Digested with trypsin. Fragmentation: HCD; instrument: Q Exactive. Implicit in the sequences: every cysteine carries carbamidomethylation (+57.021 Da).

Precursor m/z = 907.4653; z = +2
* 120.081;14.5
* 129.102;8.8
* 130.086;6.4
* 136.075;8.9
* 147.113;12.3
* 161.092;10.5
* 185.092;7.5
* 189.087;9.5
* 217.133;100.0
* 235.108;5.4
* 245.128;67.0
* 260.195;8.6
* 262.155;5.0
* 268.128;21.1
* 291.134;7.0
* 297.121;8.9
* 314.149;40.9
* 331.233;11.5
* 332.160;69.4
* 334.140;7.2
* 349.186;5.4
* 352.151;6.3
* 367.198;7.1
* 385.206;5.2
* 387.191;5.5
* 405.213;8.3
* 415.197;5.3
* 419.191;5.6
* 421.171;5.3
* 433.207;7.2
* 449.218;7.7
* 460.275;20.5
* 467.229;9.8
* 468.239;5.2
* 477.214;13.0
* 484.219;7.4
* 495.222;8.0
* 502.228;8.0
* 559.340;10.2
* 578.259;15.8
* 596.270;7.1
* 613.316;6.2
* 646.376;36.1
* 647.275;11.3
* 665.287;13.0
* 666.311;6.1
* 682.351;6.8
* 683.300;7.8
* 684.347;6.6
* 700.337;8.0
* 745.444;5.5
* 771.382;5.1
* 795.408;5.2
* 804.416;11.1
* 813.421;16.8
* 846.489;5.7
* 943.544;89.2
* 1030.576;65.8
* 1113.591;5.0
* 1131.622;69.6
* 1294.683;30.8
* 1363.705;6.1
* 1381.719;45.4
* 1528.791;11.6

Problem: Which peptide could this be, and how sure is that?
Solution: TSPFSYTSPTVSVEALK
Match confidence: 99%

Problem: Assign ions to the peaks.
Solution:
ion	m/z
Imm-F	120.081
y1-H2O	129.102
y1-NH3	130.086
Imm-Y	136.075
y1	147.113
a2	161.092
int SP	185.092
b2	189.087
int PF-CO	217.133
int FS	235.108
int PF	245.128
y2	260.195
b3-H2O	268.128
int SPF-H2O	314.149
y3	331.233
int SPF	332.160
int SYT-H2O	334.140
int SYT	352.151
int SPTV	385.206
a4	405.213
b4-H2O	415.197
int SPFS	419.191
b4	433.207
y4	460.275
int PFSY	495.222
b5-H2O	502.228
y5	559.340
int PFSYT	596.270
int PTVSVE	613.316
y6	646.376
b6-H2O	665.287
y13-H2O++	682.351
b6	683.300
y7	745.444
y15-H2O++	804.416
y15++	813.421
y8	846.489
y9	943.544
y10	1030.576
y11	1131.622
y12	1294.683
y13-H2O	1363.705
y13	1381.719
y14	1528.791

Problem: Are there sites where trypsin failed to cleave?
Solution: No.

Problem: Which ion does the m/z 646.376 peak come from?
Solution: Identity of m/z 646.376: y6 - the last 6 residues (SVEALK), charge 1+.